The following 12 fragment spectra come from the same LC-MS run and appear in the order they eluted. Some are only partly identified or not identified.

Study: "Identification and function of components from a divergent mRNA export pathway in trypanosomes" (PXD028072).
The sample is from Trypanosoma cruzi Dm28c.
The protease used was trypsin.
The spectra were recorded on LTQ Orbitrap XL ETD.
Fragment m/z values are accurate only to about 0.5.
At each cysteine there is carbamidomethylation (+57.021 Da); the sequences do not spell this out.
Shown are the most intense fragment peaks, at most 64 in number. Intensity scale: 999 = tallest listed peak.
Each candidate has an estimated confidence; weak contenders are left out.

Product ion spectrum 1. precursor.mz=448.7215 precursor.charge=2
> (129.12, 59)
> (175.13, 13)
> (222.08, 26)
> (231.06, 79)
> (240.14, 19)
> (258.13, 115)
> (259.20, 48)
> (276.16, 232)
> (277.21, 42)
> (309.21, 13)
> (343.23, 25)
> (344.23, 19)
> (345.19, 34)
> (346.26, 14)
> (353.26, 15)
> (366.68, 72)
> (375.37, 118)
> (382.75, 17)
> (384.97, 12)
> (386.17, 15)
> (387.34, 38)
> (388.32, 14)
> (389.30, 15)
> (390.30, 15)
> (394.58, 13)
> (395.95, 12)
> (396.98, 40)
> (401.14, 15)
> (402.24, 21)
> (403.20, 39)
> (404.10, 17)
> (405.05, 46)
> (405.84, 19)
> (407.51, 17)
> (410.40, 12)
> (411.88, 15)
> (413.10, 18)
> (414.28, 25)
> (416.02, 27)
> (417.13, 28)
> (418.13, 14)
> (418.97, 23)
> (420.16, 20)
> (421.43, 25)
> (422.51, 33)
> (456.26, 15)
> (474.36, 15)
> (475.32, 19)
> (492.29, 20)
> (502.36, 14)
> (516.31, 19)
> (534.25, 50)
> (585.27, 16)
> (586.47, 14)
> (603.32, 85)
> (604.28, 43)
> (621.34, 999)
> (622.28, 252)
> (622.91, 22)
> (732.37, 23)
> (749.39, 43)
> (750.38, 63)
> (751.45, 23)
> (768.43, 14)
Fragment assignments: y4 at 534.25, y6 at 749.39, y6 2+ at 375.37, b4 at 492.29, b6 at 750.38, y1-H2O at 129.12, b3-H2O at 345.19, b2-H2O or y2-H2O at 258.13, y2 or b2 at 276.16, b5-H2O or y5-H2O at 603.32, y5 or b5 at 621.34, b6 iso1 at 751.45
Sequence: FKSEEEK
Posterior probability: 0.95
Next best: none in contention

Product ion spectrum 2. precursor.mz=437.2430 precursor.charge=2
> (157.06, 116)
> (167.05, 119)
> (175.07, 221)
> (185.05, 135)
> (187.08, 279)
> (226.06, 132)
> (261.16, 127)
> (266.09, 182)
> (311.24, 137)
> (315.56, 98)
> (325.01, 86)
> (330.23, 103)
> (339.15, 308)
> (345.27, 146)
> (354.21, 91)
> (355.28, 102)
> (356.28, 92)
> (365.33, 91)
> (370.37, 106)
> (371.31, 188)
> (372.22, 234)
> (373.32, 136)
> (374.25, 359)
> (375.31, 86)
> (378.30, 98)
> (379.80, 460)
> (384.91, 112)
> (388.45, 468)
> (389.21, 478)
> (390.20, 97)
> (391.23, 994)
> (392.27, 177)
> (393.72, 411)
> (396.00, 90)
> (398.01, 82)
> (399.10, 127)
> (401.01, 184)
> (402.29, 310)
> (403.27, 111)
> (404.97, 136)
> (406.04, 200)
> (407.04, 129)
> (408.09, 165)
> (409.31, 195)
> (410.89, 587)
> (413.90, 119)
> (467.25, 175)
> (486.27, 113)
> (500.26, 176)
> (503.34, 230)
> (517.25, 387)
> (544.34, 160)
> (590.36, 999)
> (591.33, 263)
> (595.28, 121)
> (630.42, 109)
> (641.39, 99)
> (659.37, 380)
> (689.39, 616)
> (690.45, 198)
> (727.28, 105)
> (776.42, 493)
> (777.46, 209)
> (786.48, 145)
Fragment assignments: y1 at 175.07, y3 at 374.25, y4 at 503.34, y5 at 590.36, y6 at 689.39, y6 2+ at 345.27, y7 at 776.42, y7 2+ at 389.21, b2 at 185.05, b5 at 500.26, y4-NH3 at 486.27, b2-H2O at 167.05, b3-H2O at 266.09, a2 or y1-H2O at 157.06, y3 iso1 at 375.31, y5 iso1 at 591.33, y6 iso1 at 690.45, y7 iso1 at 777.46
Sequence: PSVSEAKR
Posterior probability: 0.98
Next best: none in contention

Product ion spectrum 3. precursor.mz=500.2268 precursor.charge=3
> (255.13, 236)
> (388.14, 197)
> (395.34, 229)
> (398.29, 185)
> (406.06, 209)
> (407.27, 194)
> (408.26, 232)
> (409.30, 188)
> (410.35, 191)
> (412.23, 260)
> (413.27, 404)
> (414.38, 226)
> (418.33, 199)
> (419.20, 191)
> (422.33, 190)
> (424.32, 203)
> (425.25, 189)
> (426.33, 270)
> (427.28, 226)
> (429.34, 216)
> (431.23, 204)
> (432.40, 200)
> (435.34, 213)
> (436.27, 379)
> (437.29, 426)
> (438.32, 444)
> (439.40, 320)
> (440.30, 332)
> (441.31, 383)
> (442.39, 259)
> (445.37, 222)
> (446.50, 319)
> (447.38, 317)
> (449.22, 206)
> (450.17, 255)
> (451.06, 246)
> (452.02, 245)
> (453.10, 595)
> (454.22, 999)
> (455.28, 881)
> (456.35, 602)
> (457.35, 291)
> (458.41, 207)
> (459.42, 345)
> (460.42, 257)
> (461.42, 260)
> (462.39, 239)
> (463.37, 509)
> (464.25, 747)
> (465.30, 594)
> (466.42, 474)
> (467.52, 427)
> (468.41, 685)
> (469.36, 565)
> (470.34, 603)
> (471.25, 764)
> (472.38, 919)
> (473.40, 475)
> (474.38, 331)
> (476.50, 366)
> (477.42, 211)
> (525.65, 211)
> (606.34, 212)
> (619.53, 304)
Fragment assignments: no assignments
Sequence: unidentified

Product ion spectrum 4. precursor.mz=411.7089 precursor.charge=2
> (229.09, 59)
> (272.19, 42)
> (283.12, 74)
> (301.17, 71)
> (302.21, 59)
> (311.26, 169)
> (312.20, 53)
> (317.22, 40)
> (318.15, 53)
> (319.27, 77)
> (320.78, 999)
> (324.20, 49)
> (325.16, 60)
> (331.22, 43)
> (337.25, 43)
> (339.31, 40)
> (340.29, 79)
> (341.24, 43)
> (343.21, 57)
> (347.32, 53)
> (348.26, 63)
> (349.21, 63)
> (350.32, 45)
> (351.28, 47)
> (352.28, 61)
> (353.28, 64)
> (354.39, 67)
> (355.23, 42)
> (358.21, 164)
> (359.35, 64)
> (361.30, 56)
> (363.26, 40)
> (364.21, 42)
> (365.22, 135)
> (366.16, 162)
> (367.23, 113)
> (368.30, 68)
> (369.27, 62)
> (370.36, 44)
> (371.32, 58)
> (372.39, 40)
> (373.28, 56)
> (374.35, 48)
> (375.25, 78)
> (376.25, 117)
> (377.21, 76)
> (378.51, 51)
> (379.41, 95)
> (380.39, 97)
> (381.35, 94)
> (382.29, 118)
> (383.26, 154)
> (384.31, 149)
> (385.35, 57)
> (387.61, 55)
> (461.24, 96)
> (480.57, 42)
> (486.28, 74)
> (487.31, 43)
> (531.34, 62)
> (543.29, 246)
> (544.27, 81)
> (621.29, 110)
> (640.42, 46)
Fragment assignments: no assignments
Sequence: unassigned

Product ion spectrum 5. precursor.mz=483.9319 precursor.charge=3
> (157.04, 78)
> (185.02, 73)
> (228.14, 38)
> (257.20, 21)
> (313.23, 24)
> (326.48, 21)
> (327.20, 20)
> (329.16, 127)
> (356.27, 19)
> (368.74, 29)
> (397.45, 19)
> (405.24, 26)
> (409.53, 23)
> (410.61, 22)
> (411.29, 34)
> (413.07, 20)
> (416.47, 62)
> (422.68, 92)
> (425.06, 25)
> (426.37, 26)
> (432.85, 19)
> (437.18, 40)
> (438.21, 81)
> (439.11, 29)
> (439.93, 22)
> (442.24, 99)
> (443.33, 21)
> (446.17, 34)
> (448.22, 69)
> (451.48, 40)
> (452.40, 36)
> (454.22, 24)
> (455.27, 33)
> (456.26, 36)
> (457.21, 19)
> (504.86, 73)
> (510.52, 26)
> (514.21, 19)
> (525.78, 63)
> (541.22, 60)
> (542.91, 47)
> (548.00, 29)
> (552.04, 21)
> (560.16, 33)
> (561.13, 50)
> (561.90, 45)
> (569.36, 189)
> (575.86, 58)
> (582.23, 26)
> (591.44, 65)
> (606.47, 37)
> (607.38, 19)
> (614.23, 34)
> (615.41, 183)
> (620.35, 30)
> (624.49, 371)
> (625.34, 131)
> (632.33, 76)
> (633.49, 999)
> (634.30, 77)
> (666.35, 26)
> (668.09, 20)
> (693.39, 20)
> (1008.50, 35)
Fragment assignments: y3 at 329.16, y6 at 614.23, y9 2+ at 448.22, y11 2+ at 569.36, y12 2+ at 633.49, y12 3+ at 422.68, b2 at 185.02, b3 at 313.23, y12-H2O 2+ at 624.49, y4 or b4 at 442.24
Sequence: AIQELHGSTALGPR
Posterior probability: 0.90
Next best: none in contention

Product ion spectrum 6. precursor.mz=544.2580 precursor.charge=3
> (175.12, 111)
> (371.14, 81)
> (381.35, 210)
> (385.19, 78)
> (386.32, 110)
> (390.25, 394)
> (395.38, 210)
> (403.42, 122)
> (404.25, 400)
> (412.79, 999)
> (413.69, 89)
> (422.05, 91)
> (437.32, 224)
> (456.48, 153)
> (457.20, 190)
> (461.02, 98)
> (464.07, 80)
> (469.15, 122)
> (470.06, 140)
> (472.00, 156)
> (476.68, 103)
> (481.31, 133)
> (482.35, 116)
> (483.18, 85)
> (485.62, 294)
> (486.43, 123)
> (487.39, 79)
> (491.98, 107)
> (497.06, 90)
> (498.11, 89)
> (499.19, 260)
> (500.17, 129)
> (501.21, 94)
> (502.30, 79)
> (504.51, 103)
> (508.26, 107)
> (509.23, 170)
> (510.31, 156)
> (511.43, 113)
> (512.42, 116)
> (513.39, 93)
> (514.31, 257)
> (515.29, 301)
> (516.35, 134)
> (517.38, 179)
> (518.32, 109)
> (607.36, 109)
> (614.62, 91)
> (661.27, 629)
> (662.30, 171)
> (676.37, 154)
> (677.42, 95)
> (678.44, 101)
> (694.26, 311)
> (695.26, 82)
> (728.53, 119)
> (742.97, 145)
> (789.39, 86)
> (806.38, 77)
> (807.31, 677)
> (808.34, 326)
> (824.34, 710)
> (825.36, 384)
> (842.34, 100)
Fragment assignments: y5 at 661.27, y6 at 824.34, y6 2+ at 412.79, y7 2+ at 469.15, b5 at 607.36, b6 at 694.26, b7 at 807.31, b7 2+ at 404.25, b8 2+ at 485.62, b12 2+ at 742.97, y3-H2O at 385.19, y6-H2O at 806.38, y12 3+ or y4-NH3 at 515.29, y5 iso1 at 662.30, b6 iso1 at 695.26, b7 iso1 at 808.34, y6 iso1 at 825.36
Sequence: SKEFDSIYEEQQK
Posterior probability: 0.99
Next best: none in contention

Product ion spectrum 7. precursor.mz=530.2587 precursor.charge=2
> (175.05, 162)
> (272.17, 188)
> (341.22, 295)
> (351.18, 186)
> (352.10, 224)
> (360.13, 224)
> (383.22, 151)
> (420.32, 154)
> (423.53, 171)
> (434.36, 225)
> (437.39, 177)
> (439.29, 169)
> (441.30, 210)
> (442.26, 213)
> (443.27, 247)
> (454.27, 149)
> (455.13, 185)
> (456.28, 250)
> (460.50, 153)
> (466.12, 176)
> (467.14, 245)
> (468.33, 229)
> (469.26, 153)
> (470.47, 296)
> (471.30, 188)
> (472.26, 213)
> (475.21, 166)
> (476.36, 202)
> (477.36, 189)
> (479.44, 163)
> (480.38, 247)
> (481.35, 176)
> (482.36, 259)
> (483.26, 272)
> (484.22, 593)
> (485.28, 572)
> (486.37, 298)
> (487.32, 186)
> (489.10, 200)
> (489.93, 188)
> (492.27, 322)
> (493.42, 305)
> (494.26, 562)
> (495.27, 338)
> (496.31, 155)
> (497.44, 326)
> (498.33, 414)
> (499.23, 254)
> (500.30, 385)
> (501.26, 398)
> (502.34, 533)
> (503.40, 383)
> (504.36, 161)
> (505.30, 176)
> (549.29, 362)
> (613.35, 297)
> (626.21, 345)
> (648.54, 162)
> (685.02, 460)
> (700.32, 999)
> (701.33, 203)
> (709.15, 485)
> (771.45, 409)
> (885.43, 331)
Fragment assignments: y3 at 351.18, y5 at 613.35, y6 at 700.32, y7 at 771.45, y8 at 885.43, y8 2+ at 443.27, b2 at 175.05, b4 at 360.13, b7 at 709.15, b3-NH3 at 272.17, y6 iso1 at 701.33
Sequence: SSNASVYGFK
Posterior probability: 0.85
Next best: none in contention

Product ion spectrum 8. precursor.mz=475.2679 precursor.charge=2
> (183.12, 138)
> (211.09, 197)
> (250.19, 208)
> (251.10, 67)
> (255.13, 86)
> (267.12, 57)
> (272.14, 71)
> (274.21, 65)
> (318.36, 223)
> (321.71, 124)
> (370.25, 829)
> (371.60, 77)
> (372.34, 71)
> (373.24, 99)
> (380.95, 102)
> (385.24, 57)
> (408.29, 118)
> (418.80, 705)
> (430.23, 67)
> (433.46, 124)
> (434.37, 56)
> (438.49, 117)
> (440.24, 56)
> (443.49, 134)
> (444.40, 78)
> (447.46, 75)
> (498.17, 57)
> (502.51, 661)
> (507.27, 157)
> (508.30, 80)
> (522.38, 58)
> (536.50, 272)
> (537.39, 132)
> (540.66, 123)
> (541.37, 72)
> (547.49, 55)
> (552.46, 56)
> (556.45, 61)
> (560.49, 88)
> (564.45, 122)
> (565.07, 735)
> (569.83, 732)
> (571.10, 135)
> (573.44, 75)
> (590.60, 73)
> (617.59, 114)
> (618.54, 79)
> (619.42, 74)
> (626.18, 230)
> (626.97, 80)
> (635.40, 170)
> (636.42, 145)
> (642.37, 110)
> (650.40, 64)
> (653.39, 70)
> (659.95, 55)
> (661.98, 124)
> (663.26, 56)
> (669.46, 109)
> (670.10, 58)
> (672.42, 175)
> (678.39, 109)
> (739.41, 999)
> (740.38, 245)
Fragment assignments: no assignments
Sequence: no confident match

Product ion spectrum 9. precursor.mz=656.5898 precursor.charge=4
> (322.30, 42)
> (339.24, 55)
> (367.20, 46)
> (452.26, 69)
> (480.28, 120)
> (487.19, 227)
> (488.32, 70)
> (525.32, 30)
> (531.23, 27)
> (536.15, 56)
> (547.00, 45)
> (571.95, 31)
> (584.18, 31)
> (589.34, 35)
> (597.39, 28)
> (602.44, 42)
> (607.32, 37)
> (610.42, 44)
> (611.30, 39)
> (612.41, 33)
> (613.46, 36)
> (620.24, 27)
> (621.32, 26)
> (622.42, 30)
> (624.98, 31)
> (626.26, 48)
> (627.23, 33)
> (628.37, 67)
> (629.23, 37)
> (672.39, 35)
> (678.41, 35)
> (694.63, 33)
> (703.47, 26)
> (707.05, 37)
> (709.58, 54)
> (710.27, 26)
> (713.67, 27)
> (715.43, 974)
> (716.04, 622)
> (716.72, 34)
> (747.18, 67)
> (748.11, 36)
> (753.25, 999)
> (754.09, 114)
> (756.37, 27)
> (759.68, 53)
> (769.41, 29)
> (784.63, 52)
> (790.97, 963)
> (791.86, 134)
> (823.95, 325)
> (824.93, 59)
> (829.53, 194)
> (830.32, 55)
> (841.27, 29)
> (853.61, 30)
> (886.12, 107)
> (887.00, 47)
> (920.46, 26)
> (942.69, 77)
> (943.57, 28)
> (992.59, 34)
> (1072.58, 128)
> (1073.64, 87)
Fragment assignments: no assignments
Sequence: no reliable match

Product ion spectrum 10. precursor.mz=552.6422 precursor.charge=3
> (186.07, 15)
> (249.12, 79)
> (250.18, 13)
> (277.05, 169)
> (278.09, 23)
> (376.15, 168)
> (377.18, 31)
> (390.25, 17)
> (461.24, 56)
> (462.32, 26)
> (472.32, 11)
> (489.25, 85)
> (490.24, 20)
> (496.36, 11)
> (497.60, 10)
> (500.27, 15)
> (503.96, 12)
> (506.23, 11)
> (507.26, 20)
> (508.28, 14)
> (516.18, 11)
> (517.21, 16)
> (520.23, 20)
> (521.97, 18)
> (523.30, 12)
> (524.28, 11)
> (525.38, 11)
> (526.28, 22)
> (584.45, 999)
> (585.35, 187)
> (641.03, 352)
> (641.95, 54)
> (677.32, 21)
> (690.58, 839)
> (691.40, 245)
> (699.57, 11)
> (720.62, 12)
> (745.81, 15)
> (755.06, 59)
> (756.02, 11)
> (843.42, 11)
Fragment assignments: y10 2+ at 584.45, y11 2+ at 641.03, y12 2+ at 690.58, y13 2+ at 755.06, b2 at 277.05, b3 at 376.15, b4 at 489.25, a2 at 249.12, a4 at 461.24, b3 iso1 at 377.18, b4 iso1 at 490.24
Sequence: FEVLPAPTRDEILR
Posterior probability: 0.90
Next best: none in contention

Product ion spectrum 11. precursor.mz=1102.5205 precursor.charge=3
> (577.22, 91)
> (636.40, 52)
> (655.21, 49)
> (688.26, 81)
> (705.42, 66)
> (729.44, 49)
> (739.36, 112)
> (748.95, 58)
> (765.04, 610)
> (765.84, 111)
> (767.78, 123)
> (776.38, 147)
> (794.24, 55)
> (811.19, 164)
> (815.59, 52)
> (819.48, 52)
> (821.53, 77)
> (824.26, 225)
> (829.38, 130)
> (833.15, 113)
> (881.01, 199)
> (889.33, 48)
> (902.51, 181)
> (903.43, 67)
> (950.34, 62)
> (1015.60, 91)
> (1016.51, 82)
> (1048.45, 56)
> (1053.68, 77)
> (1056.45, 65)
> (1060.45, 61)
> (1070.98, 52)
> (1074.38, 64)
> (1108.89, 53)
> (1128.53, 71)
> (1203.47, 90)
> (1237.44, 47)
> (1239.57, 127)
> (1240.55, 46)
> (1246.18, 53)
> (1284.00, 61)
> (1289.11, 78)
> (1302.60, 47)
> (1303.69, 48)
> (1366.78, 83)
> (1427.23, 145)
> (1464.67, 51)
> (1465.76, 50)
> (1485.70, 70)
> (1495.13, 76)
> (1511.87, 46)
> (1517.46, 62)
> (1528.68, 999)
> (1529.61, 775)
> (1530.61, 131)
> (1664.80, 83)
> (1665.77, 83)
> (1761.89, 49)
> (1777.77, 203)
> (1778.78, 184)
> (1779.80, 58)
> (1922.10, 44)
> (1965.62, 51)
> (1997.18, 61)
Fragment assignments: no assignments
Sequence: unassigned

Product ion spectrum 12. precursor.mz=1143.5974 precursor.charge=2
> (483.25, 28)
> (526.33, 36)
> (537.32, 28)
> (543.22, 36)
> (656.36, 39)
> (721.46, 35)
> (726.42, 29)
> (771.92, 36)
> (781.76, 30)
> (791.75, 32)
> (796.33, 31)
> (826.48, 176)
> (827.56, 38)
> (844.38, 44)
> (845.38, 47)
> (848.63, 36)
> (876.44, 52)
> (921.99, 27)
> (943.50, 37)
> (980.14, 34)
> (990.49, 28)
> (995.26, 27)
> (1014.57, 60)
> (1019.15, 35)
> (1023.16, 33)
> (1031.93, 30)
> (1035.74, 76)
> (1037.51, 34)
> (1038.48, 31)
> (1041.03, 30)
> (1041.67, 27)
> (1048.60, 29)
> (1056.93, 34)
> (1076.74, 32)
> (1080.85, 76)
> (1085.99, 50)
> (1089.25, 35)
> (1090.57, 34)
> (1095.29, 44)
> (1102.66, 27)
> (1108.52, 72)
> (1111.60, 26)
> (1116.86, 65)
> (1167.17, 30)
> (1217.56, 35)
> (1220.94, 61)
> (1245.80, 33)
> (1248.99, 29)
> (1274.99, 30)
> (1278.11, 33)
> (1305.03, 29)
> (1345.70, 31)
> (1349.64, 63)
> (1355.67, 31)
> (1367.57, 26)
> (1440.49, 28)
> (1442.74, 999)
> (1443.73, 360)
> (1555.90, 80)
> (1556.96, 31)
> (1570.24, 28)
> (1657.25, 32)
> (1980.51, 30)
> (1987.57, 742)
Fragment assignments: y8 at 876.44, y10 at 1102.66, y12 at 1345.70, y13 at 1442.74, y14 at 1555.90, y18 2+ at 1023.16, b8 at 844.38, b5-H2O at 483.25, b8-H2O at 826.48, y13 iso1 at 1443.73, y14 iso1 at 1556.96
Sequence: AVAQMETIPENLITDSILAEK
Posterior probability: 0.90
Next best: none in contention